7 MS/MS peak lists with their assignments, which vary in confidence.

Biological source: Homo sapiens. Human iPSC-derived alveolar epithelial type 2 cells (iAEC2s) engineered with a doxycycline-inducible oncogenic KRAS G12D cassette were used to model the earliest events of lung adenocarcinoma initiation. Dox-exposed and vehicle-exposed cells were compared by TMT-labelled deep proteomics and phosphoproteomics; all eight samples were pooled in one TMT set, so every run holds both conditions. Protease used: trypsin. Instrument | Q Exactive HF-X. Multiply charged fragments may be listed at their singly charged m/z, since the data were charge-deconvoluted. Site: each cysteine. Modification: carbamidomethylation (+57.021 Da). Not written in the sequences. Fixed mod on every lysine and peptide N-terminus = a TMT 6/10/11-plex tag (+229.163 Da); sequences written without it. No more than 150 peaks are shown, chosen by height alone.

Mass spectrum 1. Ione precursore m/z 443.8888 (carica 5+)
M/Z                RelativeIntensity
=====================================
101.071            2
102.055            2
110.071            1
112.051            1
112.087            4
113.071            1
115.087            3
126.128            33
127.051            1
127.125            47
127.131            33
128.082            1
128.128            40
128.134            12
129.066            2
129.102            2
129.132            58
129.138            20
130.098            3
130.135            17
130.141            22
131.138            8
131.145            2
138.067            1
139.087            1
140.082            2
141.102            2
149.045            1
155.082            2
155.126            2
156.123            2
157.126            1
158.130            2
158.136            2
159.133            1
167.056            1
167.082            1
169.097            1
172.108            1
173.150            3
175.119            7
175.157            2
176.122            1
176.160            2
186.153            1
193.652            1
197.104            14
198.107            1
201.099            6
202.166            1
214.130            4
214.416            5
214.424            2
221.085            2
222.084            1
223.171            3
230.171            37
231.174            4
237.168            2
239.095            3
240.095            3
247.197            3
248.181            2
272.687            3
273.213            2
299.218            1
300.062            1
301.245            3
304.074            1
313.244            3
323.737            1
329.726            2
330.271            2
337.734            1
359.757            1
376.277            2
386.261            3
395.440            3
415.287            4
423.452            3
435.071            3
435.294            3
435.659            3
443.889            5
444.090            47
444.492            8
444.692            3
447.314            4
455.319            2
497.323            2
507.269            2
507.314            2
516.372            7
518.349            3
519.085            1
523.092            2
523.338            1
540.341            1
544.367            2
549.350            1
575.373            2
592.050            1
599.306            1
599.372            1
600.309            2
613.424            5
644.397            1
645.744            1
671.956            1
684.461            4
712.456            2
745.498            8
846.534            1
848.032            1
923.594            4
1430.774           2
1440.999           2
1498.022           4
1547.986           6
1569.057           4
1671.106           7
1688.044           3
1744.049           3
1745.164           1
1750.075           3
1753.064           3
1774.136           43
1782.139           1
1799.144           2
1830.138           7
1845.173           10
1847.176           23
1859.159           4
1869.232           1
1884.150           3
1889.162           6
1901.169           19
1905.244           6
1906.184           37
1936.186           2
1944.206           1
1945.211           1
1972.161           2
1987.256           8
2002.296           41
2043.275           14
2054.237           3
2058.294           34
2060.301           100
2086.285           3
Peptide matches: no confident match

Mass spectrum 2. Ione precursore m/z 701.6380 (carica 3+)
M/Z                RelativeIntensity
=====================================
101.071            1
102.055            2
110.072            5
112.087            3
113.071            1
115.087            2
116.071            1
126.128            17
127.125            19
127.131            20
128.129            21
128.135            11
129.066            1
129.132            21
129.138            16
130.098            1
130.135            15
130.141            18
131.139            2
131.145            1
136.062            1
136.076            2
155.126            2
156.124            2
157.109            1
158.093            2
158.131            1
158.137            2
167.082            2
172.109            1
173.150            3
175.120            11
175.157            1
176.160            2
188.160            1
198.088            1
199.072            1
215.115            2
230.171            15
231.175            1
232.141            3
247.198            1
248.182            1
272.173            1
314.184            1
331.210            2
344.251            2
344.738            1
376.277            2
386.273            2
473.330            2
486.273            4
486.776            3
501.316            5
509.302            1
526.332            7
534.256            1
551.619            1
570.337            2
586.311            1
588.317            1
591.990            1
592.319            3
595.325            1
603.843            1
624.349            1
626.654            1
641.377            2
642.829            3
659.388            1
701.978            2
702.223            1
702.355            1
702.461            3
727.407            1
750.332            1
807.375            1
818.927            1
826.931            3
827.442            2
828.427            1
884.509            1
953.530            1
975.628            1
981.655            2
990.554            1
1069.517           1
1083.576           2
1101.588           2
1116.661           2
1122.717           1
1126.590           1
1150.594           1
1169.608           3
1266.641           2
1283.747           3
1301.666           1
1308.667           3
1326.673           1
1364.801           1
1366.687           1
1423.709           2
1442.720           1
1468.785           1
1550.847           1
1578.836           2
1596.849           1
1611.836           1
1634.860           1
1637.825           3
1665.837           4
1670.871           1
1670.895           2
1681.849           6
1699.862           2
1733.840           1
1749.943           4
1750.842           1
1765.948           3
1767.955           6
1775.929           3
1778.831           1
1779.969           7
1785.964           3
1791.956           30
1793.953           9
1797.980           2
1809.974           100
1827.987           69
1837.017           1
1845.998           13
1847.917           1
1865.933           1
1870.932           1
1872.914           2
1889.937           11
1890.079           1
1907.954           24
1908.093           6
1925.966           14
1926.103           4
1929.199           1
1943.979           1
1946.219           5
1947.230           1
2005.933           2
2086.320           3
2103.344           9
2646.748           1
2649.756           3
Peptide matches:
1. RGT[+79.9663]GGS[+79.9663]ESSRAS[+79.9663]GLVGR (confidence 60%)
2. RGTGGS[+79.9663]ES[+79.9663]SRAS[+79.9663]GLVGR (confidence 5%)
3. RGTGGS[+79.9663]ESS[+79.9663]RAS[+79.9663]GLVGR (confidence 5%)
Too few site-determining ions to place the modification firmly.
Peak assignments (top candidate): 129.132 tag reporter, 128.129 tag reporter, 127.131 tag reporter, 127.125 tag reporter, 130.141 tag reporter, 126.128 tag reporter, 129.138 tag reporter, 230.171 intact tag, 130.135 tag reporter, 128.135 tag reporter, 175.120 y1, 526.332 b3-H3PO4, 501.316 y5, 486.273 y10-H3PO4++, 112.087 imm(R-NH3), 232.141 y2, 486.776 y10-H3PO4++ isotope, 386.273 b1, 158.093 y1-NH3, 570.337 y6-H3PO4, 641.377 y7-H3PO4, 102.055 imm(E), 331.210 y3, 131.139 tag reporter, 215.115 y2-NH3, 157.109 y1-H2O, 131.145 tag reporter, 231.175 intact tag isotope, 884.509 y9-H3PO4, 314.184 y3-NH3, 807.375 b6-H3PO4, 1069.517 y10

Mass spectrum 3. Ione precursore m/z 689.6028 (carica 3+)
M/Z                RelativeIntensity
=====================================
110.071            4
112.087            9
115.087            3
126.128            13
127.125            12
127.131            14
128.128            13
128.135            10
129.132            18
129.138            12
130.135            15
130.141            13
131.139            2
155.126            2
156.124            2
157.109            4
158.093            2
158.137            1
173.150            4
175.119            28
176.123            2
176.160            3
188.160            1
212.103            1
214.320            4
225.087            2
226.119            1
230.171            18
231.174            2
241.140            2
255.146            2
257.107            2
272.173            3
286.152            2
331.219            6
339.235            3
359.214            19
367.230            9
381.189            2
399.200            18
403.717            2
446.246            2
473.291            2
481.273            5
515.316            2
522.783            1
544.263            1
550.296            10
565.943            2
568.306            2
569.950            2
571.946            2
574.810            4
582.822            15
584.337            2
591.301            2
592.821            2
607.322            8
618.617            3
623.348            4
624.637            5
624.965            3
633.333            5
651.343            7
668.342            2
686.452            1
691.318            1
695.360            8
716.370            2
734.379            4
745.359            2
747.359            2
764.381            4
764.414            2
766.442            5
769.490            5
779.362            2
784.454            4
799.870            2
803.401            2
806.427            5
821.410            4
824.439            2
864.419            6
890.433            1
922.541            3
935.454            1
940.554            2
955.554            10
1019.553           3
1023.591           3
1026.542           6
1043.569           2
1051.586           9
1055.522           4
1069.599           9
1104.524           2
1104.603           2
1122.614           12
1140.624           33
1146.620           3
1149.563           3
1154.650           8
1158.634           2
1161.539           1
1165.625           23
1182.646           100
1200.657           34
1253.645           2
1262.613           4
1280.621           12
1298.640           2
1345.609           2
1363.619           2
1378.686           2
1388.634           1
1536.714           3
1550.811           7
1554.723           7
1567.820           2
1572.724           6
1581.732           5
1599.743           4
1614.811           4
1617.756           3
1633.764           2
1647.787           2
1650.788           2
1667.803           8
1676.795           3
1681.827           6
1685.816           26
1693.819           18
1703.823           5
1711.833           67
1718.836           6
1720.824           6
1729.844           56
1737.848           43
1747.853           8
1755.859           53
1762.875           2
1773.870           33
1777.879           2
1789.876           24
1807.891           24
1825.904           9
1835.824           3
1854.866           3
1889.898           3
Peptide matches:
1. HNS[+79.9663]TTS[+79.9663]STS[+79.9663]SGGYRR (confidence 10%)
2. HNS[+79.9663]TT[+79.9663]SSTS[+79.9663]SGGYRR (confidence 10%)
3. HNS[+79.9663]TTSS[+79.9663]TS[+79.9663]SGGYRR (confidence 5%)
4. HNS[+79.9663]TTSST[+79.9663]S[+79.9663]SGGYRR (confidence 5%)
Too few site-determining ions to place the modification firmly.
Peak assignments (top candidate): 175.119 y1, 129.132 tag reporter, 230.171 intact tag, 130.135 tag reporter, 127.131 tag reporter, 128.128 tag reporter, 130.141 tag reporter, 126.128 tag reporter, 127.125 tag reporter, 129.138 tag reporter, 550.296 b3-H3PO4, 128.135 tag reporter, 112.087 imm(R-NH3), 367.230 b1, 695.360 y6, 651.343 b4-H3PO4, 331.219 y2, 481.273 b2, 110.071 imm(H), 764.381 y7-H3PO4, 157.109 y1-H2O, 339.235 a1, 158.093 y1-NH3, 591.301 y5-NH3, 231.174 intact tag isotope, 176.123 y1 isotope, 131.139 tag reporter, 241.140 b2++

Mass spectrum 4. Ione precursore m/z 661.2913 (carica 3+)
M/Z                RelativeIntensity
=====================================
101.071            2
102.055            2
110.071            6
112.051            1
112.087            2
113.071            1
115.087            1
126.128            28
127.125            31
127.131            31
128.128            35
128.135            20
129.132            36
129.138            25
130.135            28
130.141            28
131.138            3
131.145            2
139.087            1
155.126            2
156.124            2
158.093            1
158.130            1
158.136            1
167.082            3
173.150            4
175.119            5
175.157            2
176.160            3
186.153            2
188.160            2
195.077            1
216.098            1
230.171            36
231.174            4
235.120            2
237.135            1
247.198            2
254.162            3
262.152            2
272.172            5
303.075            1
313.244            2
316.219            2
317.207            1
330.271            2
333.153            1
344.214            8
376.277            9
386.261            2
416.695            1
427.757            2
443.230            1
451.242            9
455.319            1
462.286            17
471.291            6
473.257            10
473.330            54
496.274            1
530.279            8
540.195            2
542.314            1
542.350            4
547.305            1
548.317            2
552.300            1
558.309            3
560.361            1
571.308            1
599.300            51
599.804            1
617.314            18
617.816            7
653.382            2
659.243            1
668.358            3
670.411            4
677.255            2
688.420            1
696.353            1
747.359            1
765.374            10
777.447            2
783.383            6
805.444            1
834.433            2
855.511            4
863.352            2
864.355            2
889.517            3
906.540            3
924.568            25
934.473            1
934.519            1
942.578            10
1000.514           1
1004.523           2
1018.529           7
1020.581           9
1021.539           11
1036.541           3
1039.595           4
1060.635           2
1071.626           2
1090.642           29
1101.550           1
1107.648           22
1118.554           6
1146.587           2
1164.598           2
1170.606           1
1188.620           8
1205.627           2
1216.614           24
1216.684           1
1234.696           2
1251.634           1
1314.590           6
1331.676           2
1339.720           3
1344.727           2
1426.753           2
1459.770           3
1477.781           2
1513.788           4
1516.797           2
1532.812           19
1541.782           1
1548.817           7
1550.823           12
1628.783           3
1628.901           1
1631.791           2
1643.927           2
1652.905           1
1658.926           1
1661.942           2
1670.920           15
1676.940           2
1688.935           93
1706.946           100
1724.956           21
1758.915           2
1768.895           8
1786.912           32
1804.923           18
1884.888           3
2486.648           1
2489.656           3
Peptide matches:
1. NEGS[+79.9663]PS[+79.9663]PRQS[+79.9663]PK (confidence 98%)
Molecular formula: C68[13C]8H129N20[15N]2O33P3
Protein: Zinc finger CCCH domain-containing protein 13 (ZC3H13, Q5T200)
Order not fixed by the main ion series: S4-S6, P7-S10
Peak assignments: 473.330 y2, 599.300 b4-H3PO4, 230.171 intact tag, 129.132 tag reporter, 128.128 tag reporter, 127.125 tag reporter, 127.131 tag reporter, 130.135 tag reporter, 130.141 tag reporter, 126.128 tag reporter, 129.138 tag reporter, 128.135 tag reporter, 462.286 y6-H3PO4++, 1021.539 y6, 473.257 b2, 376.277 y1, 530.279 b3, 344.214 b1, 542.350 y3-H3PO4, 231.174 intact tag isotope, 670.411 y4-H3PO4, 131.138 tag reporter, 112.087 imm(R-NH3), 316.219 a1, 131.145 tag reporter, 863.352 b6-H3PO4, 102.055 imm(E), 101.071 imm(Q), 1004.523 y6-NH3, 696.353 b5-H3PO4, 455.319 y2-H2O

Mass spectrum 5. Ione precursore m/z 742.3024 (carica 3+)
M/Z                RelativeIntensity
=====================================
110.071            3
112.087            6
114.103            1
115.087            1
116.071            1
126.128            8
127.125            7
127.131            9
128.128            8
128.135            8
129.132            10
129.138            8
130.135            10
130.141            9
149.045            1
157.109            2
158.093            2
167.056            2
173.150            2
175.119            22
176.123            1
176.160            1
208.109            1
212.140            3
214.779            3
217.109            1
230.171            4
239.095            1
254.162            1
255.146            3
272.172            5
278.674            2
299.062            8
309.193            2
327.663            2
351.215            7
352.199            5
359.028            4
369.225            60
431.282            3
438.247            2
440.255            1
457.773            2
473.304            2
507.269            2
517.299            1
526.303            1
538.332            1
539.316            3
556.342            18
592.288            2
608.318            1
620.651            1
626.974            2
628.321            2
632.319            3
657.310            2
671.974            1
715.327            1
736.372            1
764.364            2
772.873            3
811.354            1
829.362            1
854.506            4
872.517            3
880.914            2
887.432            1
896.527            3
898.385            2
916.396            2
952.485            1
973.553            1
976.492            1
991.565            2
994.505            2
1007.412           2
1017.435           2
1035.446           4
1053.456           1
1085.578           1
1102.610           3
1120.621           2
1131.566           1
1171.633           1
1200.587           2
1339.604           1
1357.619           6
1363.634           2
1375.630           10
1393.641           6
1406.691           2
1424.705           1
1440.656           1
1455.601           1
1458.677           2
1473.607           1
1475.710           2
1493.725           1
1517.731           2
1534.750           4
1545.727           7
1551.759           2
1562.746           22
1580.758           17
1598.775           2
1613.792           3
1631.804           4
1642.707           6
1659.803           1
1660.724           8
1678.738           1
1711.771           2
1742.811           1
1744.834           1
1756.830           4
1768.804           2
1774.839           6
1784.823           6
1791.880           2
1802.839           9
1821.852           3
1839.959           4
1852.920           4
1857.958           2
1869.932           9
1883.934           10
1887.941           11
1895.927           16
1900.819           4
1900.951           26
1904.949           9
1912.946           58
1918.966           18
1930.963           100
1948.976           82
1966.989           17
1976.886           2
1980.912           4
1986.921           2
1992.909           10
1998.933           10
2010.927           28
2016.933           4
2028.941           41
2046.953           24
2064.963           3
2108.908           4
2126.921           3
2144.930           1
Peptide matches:
1. SRT[+79.9663]PSRHSCS[+79.9663]GSS[+79.9663]PPR (confidence 40%)
2. SRT[+79.9663]PSRHS[+79.9663]CSGSS[+79.9663]PPR (confidence 20%)
3. SRT[+79.9663]PSRHSCSGS[+79.9663]S[+79.9663]PPR (confidence 20%)
Too few site-determining ions to place the modification firmly.
Peak assignments (top candidate): 369.225 y3, 175.119 y1, 556.342 b3-H3PO4, 130.135 tag reporter, 129.132 tag reporter, 127.131 tag reporter, 130.141 tag reporter, 129.138 tag reporter, 128.135 tag reporter, 128.128 tag reporter, 126.128 tag reporter, 127.125 tag reporter, 351.215 y3-H2O, 112.087 imm(R-NH3), 352.199 y3-NH3, 272.172 y2, 230.171 intact tag, 255.146 y2-NH3, 110.071 imm(H), 896.527 b6-H3PO4, 1200.587 b8-H2O, 1120.621 b8-H3PO4, 438.247 y4-H3PO4, 278.674 b3-H3PO4++, 473.304 b2, 994.505 b6, 158.093 y1-NH3, 157.109 y1-H2O, 327.663 b3++, 254.162 y2-H2O, 517.299 b7-H3PO4++, 176.123 y1 isotope, 976.492 b6-H2O, 1131.566 b7, 1473.607 y13-H3PO4

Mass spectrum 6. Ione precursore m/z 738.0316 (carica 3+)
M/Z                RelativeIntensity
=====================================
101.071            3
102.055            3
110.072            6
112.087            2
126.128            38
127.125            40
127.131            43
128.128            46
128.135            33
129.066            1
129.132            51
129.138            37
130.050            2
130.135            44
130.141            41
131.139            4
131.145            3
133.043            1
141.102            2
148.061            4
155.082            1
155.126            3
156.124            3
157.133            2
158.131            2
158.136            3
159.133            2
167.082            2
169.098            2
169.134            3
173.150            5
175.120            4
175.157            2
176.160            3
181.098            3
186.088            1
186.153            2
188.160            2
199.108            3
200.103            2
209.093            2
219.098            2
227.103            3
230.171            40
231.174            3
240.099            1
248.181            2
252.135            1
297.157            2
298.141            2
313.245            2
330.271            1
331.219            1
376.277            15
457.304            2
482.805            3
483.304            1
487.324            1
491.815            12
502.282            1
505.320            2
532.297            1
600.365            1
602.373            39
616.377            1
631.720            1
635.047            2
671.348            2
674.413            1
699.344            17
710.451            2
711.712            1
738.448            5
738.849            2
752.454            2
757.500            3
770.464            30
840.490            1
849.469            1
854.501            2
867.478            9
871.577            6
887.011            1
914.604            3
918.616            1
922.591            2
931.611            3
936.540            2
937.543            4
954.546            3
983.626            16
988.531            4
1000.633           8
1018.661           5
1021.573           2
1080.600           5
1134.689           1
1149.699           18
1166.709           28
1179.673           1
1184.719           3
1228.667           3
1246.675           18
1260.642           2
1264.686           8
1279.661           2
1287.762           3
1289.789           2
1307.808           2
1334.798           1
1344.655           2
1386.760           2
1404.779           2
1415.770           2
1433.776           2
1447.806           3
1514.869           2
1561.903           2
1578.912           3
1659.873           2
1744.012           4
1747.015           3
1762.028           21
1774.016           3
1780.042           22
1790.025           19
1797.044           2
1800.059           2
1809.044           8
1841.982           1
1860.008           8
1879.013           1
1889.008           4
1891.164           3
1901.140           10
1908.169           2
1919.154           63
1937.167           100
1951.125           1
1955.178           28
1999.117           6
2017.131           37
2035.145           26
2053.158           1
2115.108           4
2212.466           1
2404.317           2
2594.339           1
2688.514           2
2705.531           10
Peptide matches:
1. T[+79.9663]KSRS[+79.9663]PS[+79.9663]PAPEK (confidence 50%)
2. TKS[+79.9663]RS[+79.9663]PS[+79.9663]PAPEK (confidence 35%)
Too few site-determining ions to place the modification firmly.
Protein: Serine/arginine repetitive matrix protein 1 (SRRM1, Q8IYB3)
Peak assignments (top candidate): 129.132 tag reporter, 128.128 tag reporter, 130.135 tag reporter, 127.131 tag reporter, 130.141 tag reporter, 127.125 tag reporter, 230.171 intact tag, 602.373 y3, 126.128 tag reporter, 129.138 tag reporter, 128.135 tag reporter, 770.464 y5, 376.277 y1, 1080.600 b5-H3PO4, 131.139 tag reporter, 231.174 intact tag isotope, 102.055 imm(E), 131.145 tag reporter, 757.500 b3-H3PO4, 936.540 y7-H3PO4, 112.087 imm(R-NH3), 1344.655 b7-H3PO4, 457.304 b4-H3PO4++, 752.454 y5-H2O, 505.320 y2

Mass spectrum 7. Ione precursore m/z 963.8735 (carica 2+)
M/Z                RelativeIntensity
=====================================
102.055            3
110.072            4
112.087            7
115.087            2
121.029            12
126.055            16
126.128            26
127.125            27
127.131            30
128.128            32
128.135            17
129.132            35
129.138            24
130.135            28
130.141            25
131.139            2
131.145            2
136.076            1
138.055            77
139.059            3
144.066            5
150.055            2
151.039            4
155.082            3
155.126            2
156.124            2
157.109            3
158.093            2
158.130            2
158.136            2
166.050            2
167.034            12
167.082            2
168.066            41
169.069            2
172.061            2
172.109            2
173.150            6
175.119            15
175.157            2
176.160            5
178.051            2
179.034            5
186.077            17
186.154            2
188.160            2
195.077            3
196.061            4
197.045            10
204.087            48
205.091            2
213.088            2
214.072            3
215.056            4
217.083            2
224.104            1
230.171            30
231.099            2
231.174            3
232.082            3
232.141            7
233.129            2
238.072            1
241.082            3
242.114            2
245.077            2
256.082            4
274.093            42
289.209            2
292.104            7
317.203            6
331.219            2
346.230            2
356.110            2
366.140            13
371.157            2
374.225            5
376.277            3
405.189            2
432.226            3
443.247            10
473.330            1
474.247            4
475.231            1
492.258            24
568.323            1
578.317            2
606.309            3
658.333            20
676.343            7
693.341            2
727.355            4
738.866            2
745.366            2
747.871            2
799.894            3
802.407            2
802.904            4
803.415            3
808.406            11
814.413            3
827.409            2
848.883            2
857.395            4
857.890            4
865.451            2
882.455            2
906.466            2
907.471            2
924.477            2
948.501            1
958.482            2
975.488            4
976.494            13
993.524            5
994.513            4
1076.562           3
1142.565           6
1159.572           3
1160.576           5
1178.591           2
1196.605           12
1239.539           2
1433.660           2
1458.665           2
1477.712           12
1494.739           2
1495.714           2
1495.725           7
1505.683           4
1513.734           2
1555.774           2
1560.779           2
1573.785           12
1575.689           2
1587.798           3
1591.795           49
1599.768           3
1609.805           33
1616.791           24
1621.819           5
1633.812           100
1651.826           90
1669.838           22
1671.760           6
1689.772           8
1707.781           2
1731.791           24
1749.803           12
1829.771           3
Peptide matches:
1. SGS[+79.9663]YS[+79.9663]GRS[+79.9663]PSPYGR (confidence 55%)
2. SGS[+79.9663]YS[+79.9663]GRSPS[+79.9663]PYGR (confidence 15%)
3. SGS[+79.9663]Y[+79.9663]SGRS[+79.9663]PSPYGR (confidence 5%)
4. SGS[+79.9663]YSGRS[+79.9663]PS[+79.9663]PYGR (confidence 5%)
Too few site-determining ions to place the modification firmly.
Peak assignments (top candidate): 129.132 tag reporter, 128.128 tag reporter, 230.171 intact tag, 127.131 tag reporter, 130.135 tag reporter, 127.125 tag reporter, 126.128 tag reporter, 130.141 tag reporter, 129.138 tag reporter, 492.258 y4, 658.333 y6-H2O, 128.135 tag reporter, 175.119 y1, 443.247 b3-H3PO4, 232.141 y2, 676.343 y6, 112.087 imm(R-NH3), 317.203 b1, 374.225 b2, 474.247 y4-H2O, 606.309 b4-H3PO4, 231.174 intact tag isotope, 157.109 y1-H2O, 745.366 y7-H3PO4, 131.139 tag reporter, 158.093 y1-NH3, 289.209 a1, 958.482 y9-H3PO4, 346.230 a2, 131.145 tag reporter, 136.076 imm(Y), 475.231 y4-NH3